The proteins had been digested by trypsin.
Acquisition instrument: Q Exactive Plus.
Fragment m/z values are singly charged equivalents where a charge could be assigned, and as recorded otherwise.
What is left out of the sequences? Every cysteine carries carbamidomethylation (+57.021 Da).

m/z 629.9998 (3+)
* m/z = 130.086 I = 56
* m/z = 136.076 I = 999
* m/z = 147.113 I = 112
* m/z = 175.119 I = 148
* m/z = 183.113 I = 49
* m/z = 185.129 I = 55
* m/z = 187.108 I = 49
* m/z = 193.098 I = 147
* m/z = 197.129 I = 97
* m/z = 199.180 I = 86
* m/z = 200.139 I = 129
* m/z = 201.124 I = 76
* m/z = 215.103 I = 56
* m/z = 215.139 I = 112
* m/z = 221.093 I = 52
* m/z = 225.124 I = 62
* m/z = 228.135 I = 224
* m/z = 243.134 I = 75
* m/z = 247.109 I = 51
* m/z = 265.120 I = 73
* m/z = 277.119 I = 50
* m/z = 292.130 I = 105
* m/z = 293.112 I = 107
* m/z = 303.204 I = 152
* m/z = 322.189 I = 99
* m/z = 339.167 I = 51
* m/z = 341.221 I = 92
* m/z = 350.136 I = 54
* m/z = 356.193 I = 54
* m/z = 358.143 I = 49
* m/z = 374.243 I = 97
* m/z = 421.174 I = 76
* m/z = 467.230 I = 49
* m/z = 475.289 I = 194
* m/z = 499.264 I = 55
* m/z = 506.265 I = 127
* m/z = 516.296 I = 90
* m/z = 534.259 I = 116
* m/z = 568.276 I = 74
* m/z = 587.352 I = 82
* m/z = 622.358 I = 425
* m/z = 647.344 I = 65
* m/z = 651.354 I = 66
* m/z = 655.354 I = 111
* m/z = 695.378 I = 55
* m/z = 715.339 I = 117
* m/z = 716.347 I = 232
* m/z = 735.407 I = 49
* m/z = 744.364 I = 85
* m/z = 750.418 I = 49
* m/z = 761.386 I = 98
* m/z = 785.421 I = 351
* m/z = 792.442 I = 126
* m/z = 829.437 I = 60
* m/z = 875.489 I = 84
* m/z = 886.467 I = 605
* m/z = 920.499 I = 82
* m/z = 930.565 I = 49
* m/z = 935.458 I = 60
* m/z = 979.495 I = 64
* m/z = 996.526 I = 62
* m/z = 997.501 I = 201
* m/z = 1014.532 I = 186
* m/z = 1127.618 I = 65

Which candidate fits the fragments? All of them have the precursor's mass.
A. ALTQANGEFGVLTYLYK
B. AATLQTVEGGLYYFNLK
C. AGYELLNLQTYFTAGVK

Answer: C, AGYELLNLQTYFTAGVK. The counts of b and y ions that match are 2 for A, 2 for B and 14 for C.

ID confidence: firm, 99%
Fragment assignments: Y immonium at 136.076, y8 at 886.467, y6 at 622.358, y7 at 785.421, internal LN at 228.135, y9-NH3 at 997.501, y5 at 475.289, y9 at 1014.532, y3 at 303.204, internal GY-CO at 193.098, internal LN-CO at 200.139, a5 at 506.265, b5 at 534.259, internal EL-CO at 215.139, y1 at 147.113, internal YE at 293.112, b3 at 292.130, b7 at 761.386, y4 at 374.243, internal LLN at 341.221, b7-NH3 at 744.364, b4 at 421.174, internal EL at 243.134, internal TY at 265.120, y10 at 1127.618, b6 at 647.344, internal EL-H2O at 225.124, y9-H2O at 996.526, y1-NH3 at 130.086, internal GYE at 350.136, internal NLQ at 356.193, internal GY at 221.093, internal TY-H2O at 247.109